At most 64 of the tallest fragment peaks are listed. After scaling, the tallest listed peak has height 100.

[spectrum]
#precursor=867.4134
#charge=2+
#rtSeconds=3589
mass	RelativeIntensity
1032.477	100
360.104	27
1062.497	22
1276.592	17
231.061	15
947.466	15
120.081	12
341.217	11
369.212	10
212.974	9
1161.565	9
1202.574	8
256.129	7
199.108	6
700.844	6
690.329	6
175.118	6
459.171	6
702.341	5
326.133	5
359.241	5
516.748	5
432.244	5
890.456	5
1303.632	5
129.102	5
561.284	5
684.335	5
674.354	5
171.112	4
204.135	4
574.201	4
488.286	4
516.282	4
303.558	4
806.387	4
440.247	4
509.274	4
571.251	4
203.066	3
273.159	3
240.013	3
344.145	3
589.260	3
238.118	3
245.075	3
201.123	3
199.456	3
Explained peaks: y9+ (1032.477), Imm-F (120.081), internal-PTGI (369.212), y11+ (1202.574), internal-PTG (256.129), internal-PT (199.108), y13++ (700.844), y1+ (175.118), b7+ (702.341), y3+ (359.241), y9++ (516.748), y12+ (1303.632), b7-H2O+ (684.335), a7+ (674.354), internal-GI (171.112), y7+ (806.387), b6-H2O+ (571.251), b6+ (589.260), internal-PTG-H2O (238.118)
Top candidate: ADFPTGIPEC[Propionamide]GTDALR
Match confidence: firm
PTMs: propionamide on C10
Molecular formula: C74H116N20O26S
Calculated monoisotopic mass: 1732.8090 Da
Precursor mass error: +1.9 ppm
Explained intensity: 49%
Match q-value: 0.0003
Protein match: Valine--tRNA ligase (VARS1, E1BLV6)
Organism: Bos taurus

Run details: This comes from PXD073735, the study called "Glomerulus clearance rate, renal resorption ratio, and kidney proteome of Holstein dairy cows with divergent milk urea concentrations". Organism of origin: Bos taurus. For digestion, trypsin was used. The mass spectrometer used for acquisition was Q Exactive HF.